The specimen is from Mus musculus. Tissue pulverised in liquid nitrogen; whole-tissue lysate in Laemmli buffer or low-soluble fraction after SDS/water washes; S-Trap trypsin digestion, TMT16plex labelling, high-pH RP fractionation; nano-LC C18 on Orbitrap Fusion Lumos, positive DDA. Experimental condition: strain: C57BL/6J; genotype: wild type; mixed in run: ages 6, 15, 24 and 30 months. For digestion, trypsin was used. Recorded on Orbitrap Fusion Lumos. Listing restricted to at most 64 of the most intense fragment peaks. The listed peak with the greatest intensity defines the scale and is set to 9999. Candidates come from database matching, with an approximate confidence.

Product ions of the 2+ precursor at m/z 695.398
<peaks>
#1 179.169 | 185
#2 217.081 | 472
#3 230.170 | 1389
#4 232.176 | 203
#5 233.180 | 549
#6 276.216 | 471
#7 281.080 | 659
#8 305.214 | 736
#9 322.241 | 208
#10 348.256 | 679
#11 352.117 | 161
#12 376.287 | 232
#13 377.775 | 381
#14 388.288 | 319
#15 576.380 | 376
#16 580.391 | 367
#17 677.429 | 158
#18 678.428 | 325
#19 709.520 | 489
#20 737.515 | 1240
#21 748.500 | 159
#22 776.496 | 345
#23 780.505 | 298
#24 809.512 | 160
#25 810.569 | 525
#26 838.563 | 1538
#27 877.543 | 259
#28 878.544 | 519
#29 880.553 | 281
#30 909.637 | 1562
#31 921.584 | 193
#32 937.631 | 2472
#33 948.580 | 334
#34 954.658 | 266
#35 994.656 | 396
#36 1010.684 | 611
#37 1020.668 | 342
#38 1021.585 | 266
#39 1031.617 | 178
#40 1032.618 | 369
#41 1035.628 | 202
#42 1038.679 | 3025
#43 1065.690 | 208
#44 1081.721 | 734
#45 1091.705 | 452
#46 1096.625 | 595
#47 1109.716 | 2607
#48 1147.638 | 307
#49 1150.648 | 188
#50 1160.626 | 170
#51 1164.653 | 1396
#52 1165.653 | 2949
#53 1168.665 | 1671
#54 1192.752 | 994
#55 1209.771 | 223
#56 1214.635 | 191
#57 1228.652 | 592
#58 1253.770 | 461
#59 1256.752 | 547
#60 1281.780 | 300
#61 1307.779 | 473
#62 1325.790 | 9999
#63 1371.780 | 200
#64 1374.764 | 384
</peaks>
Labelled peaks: {"217.081": "y(2)-CH4SO", "281.080": "y(2)", "305.214": "intact tag", "352.117": "y(3)", "709.520": "a(1)", "737.515": "b(1)", "810.569": "a(2)", "838.563": "b(2)", "909.637": "a(3)", "937.631": "b(3)", "1010.684": "a(4)", "1020.668": "b(4)-H2O", "1038.679": "b(4)", "1081.721": "a(5)", "1091.705": "b(5)-H2O", "1109.716": "b(5)", "1192.752": "b(6)-CH4SO", "1256.752": "b(6)"}
Proposed sequence: (+304.21)-K(+304.21)TVTAM(+15.99)D [99%]
Modified residues: a TMTpro tag on the N-terminus, a TMTpro tag on K1 and oxidation on M6; Formula: C47[13C]14H106N10[15N]4O19S; Theoretical neutral mass: 1388.7830 Da; Explained intensity: 39%; Cleavages seen: 6 of 6; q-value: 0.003; Observed mass: 1388.781 Da; Order not fixed by the main ion series: none